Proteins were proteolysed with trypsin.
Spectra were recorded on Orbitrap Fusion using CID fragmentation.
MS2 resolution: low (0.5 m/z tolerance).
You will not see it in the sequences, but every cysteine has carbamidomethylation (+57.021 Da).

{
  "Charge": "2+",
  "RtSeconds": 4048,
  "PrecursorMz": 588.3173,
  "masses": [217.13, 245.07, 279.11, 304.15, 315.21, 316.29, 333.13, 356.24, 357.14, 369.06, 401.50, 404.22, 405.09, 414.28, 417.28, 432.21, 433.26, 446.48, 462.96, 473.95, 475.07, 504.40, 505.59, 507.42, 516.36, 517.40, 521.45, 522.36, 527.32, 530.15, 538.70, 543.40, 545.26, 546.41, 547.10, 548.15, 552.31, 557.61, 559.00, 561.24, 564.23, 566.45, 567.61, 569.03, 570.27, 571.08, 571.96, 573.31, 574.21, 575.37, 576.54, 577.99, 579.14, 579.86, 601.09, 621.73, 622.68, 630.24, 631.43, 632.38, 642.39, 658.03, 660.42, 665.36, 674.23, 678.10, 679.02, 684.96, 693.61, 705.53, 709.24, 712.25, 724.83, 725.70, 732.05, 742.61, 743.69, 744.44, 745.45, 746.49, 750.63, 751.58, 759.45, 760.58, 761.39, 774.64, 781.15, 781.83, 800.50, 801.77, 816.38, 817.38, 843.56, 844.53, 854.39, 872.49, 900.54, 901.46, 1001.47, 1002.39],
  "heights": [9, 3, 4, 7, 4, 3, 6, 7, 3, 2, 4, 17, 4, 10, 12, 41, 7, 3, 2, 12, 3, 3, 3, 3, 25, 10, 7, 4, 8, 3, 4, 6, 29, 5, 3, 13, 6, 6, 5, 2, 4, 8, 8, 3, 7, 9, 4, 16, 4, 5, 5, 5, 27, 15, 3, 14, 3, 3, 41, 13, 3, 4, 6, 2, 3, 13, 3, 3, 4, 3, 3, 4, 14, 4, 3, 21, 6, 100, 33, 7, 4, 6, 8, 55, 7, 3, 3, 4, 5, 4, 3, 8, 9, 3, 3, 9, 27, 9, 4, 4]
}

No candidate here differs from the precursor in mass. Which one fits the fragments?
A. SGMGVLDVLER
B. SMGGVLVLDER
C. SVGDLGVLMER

Answer: A (SGMGVLDVLER). The b and y ions that match come to 15 for A, 11 for B and 6 for C.

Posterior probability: 99%
Annotated peaks: 304.15: y2+; 417.28: y3+; 516.36: y4+; 631.43: y5+; 744.44: y6+; 843.56: y7+; 900.54: y8+; 333.13: b4+; 432.21: b5+; 545.26: b6+; 660.42: b7+; 759.45: b8+; 872.49: b9+; 1001.47: b10+; 315.21: b4-H2O+; 414.28: b5-H2O+; 527.32: b6-H2O+; 642.39: b7-H2O+; 404.22: a5+; 579.14: prec-H2O++; 433.26: b5+ isotope; 517.40: y4+ isotope; 546.41: b6+ isotope; 632.38: y5+ isotope; 745.45: y6+ isotope; 901.46: y8+ isotope